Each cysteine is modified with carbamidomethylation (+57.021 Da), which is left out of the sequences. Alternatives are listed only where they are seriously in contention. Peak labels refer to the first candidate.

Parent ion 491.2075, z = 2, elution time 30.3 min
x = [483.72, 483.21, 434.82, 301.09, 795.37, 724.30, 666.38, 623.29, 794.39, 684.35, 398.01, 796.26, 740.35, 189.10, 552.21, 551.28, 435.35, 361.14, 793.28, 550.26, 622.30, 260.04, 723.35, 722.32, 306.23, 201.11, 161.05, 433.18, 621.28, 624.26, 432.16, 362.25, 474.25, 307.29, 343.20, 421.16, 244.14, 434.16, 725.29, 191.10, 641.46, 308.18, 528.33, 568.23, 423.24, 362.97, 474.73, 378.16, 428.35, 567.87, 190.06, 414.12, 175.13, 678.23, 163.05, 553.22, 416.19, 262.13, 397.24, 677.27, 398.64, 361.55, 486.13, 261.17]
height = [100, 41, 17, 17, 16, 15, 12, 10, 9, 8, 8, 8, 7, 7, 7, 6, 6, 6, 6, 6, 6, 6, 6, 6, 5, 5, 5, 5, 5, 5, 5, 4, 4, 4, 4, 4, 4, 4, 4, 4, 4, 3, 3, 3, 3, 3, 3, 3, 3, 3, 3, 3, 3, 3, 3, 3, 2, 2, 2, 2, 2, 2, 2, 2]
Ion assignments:
175.13 → y1 +R
306.23 → y2 +M
421.16 → y3 +D
550.26 → y4 +E
621.28 → y5 +A
722.32 → y6 +T
793.28 → y7 +A
189.10 → b2 +GM
260.04 → b3 +A
361.14 → b4 +T
432.16 → b5 +A
343.20 → b4-H2O
414.12 → b5-H2O
161.05 → a2
Possible sequences:
1. GMATAEDMR	0.90
Theoretical neutral mass: 980.4056 Da; Mass error: -5.2 ppm; Share of listed intensity explained: 15%; Bond coverage: 7 of 8; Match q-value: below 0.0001; Taxon: Prymnesium parvum; Neutral mass: 980.400 Da

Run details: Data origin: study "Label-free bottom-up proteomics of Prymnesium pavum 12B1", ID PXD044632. This sample is of Prymnesium parvum origin. The sample: strain: 12B1; material: lyophilized cell pellet; extract: tryptic peptides (urea/SDS lysate). Cleaved with trypsin. Spectra were recorded on Orbitrap Fusion using CID fragmentation. Fragment tolerance: 0.5 m/z.